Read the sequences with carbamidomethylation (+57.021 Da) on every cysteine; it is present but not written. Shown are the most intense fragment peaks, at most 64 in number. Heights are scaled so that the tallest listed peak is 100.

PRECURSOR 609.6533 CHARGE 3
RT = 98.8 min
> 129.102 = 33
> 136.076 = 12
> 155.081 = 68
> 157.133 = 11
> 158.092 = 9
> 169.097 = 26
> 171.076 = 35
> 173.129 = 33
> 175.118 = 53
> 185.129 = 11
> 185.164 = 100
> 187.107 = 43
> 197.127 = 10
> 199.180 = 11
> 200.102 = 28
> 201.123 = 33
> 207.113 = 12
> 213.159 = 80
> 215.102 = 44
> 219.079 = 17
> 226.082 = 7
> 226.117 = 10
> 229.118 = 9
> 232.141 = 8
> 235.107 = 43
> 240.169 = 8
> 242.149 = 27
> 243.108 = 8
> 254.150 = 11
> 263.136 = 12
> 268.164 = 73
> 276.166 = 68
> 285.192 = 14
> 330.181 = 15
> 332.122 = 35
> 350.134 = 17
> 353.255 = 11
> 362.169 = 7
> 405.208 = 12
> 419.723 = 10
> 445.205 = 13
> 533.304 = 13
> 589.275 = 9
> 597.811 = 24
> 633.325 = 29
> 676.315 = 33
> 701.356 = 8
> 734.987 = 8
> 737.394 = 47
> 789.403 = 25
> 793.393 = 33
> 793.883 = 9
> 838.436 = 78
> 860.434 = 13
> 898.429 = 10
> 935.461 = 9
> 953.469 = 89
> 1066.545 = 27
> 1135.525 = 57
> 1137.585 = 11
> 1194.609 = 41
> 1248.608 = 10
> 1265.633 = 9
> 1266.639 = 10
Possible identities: {"VDFSLAGALN[Deamidated]TGFKETR": "99%"}
Modified residues: deamidation on N10 | Chemical formula: C81H127N21O27 | Bonds covered: 13 of 16 | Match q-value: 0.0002 | Protein's organism: Felis catus | Precursor neutral mass: 1825.938 Da | Order taken from the database: V1-D2, S4-L5, G12-F13
Interpreted peaks: 953.47 [y8], 838.44 [y7], 276.17 [y2], 175.12 [y1], 737.39 [y6], 215.10 [b2], 187.11 [a2], 1194.61 [y11], 332.12 [int DFS-H2O], 633.33 [b6], 200.10 [int AGA], 1066.55 [y9], 242.15 [int LAG], 597.81 [y11++], 350.13 [int DFS], 533.30 [y4], 405.21 [y3], 1137.59 [y10], 1266.64 [y12 isotope], 419.72 [y7++], 1248.61 [y12-NH3], 1265.63 [y12], 158.09 [y1-NH3], 935.46 [y8-H2O], 362.17 [b3]

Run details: Sample from Felis catus. Recorded for this sample: material: brain tissue; health: healthy. Protease: trypsin. The peptide ions were fragmented by HCD; the mass spectrometer was Q Exactive HF.